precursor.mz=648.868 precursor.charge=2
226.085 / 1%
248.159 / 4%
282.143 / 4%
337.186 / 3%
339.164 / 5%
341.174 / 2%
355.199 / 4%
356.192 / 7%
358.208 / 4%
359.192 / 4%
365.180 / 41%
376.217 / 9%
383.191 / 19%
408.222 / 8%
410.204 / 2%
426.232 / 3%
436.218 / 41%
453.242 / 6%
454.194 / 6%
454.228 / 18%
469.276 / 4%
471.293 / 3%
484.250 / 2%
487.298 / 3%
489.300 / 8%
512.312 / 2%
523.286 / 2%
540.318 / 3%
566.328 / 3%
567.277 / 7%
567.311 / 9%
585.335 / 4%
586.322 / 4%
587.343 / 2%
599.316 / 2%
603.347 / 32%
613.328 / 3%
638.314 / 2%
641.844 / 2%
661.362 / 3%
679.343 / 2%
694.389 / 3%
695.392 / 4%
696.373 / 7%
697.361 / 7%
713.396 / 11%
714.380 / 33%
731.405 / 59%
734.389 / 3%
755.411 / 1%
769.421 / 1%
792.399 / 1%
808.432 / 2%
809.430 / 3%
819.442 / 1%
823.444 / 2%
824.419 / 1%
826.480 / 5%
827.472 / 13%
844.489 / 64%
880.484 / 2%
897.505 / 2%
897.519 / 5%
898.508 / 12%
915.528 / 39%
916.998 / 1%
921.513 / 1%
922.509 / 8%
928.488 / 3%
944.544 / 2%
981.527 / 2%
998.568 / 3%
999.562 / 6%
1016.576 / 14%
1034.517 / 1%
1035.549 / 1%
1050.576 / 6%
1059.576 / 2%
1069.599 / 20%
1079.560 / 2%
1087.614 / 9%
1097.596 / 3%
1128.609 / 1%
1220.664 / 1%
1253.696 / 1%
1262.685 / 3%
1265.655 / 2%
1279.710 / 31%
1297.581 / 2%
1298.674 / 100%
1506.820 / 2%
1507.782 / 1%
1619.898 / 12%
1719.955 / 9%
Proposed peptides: none found

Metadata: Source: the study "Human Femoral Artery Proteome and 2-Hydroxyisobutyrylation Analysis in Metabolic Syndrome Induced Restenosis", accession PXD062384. Organism(s): Homo sapiens. Peptides were produced with trypsin as the protease. Acquired on timsTOF Pro. Processing: isotope clusters collapsed and converted to charge 1; other peaks left as measured.